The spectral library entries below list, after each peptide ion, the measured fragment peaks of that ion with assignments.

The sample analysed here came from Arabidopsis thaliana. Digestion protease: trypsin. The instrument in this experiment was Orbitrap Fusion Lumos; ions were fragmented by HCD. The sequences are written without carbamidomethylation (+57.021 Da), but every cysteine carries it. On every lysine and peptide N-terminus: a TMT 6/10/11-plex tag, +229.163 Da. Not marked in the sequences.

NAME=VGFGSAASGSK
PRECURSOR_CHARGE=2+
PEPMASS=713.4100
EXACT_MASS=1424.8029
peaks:
#1 140.963 23
#2 141.074 27
#3 173.150 28
#4 175.156 39
#5 176.160 48
#6 178.304 35
#7 178.313 203
#8 186.153 35
#9 188.160 57
#10 229.167 26
#11 230.170 1000 [cleaved tag]
#12 246.738 22
#13 301.244 296 [a1]
#14 329.239 364 [b1]
#15 330.271 22
#16 376.277 171 [y1]
#17 386.261 223 [b2]
#18 463.309 101 [y2]
#19 505.334 174 [a3]
#20 520.330 216 [y3]
#21 533.329 173 [b3]
#22 589.350 22 [y4-H2O]
#23 590.351 142 [b4]
#24 607.362 341 [y4]
#25 649.389 52 [a5]
#26 677.383 160 [b5]
#27 678.397 249 [y5]
#28 698.401 32
#29 704.406 213 [precursor-H2O^2]
#30 718.487 22
#31 720.425 70 [a6]
#32 730.412 30 [b6-H2O]
#33 735.364 26
#34 736.361 27
#35 748.420 240 [b6]
#36 749.435 161 [y6]
#37 791.462 55 [a7]
#38 819.457 164 [b7]
#39 836.470 130 [y7]
#40 868.417 23
#41 875.484 38 [y8-H2O]
#42 893.490 373 [y8]
#43 906.488 126 [b8]
#44 908.425 23
#45 940.458 35
#46 963.511 62 [b9]
#47 1022.547 30 [y9-H2O]
#48 1039.527 25
#49 1040.557 142 [y9]
#50 1050.543 91 [b10]
#51 1067.553 25
#52 1068.552 127
#53 1079.568 50 [y10-H2O]
#54 1097.580 702 [y10]
#55 1196.647 255
#56 1233.665 26
#57 1238.668 25
#58 1249.666 30
#59 1250.669 78
#60 1251.676 78
#61 1253.675 52
#62 1267.685 366
#63 1268.684 871
#64 1269.517 38
Estimated confidence: 99%

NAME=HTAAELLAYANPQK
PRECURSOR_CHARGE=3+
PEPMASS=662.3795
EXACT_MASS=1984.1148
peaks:
#1 110.071 191 [imm. H]
#2 120.081 98
#3 136.076 276 [imm. Y]
#4 178.312 219
#5 207.113 57 [AY-CO internal]
#6 230.171 315 [cleaved tag]
#7 235.108 59 [AY internal]
#8 262.656 64
#9 270.161 52 [b3^2]
#10 301.198 300 [y3^2]
#11 305.679 84 [b4^2]
#12 305.698 67
#13 329.240 64
#14 341.194 121
#15 367.230 57 [b1]
#16 370.202 530 [b5^2]
#17 376.277 447 [y1]
#18 412.746 121
#19 417.738 47 [b6-H2O^2]
#20 426.744 1000 [b6^2]
#21 433.298 257
#22 469.288 46
#23 472.326 46
#24 473.256 72
#25 473.330 951
#26 475.345 64
#27 476.308 130
#28 483.286 338 [b7^2]
#29 486.774 62
#30 487.309 53 [y2-NH3]
#31 504.336 115 [y2]
#32 515.339 52
#33 518.805 175 [b8^2]
#34 539.315 70 [b3]
#35 546.383 58
#36 601.389 843 [y3]
#37 610.390 113
#38 633.416 112
#39 653.882 54
#40 698.406 46 [y4-NH3]
#41 715.432 228 [y4]
#42 726.401 105
#43 739.396 454 [b5]
#44 741.393 112
#45 744.429 49
#46 756.421 79
#47 786.469 115 [y5]
#48 849.441 82
#49 852.480 449 [b6]
#50 873.470 322
#51 903.489 60
#52 936.400 45
#53 949.531 60 [y6]
#54 951.526 57
#55 952.533 71
#56 965.564 209 [b7]
#57 972.538 135
#58 1020.572 55 [y7]
#59 1036.601 237 [b8]
#60 1100.596 179
#61 1166.654 74
#62 1169.666 47
#63 1263.659 84
#64 1376.743 79
Estimated confidence: 99%

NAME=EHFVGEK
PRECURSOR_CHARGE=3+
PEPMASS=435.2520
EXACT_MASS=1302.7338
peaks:
#1 110.071 100 [imm. H]
#2 120.081 792 [imm. F]
#3 139.087 34
#4 153.066 43
#5 167.082 43
#6 175.119 22
#7 178.307 110
#8 178.317 34
#9 212.103 32
#10 213.087 76
#11 219.149 64
#12 222.124 21
#13 230.114 69
#14 230.170 330 [cleaved tag]
#15 234.642 234
#16 248.181 48
#17 248.640 171 [b2^2]
#18 250.119 208
#19 278.113 21
#20 299.135 25
#21 308.177 55
#22 315.260 62
#23 322.174 57 [b3^2]
#24 331.218 40 [a1]
#25 332.223 92
#26 343.255 336
#27 345.197 23
#28 346.221 259
#29 354.734 43
#30 357.710 23
#31 359.213 308 [b1]
#32 376.276 234 [y1]
#33 414.328 77
#34 424.627 53
#35 442.323 443
#36 452.282 22
#37 459.350 39
#38 465.788 25
#39 468.277 185 [a2]
#40 480.833 39
#41 487.309 21 [y2-H2O]
#42 495.269 41
#43 496.272 1000 [b2]
#44 505.319 70 [y2]
#45 538.346 23
#46 544.332 24 [y3-H2O]
#47 561.337 26
#48 562.340 644 [y3]
#49 570.382 121
#50 573.360 23
#51 573.863 53
#52 574.364 125
#53 594.382 22
#54 612.391 100
#55 615.346 73 [a3]
#56 621.321 26
#57 622.377 46
#58 639.403 28
#59 640.388 59
#60 643.340 115 [b3]
#61 657.413 28
#62 661.408 160 [y4]
#63 990.595 25
#64 994.609 24
Estimated confidence: 99%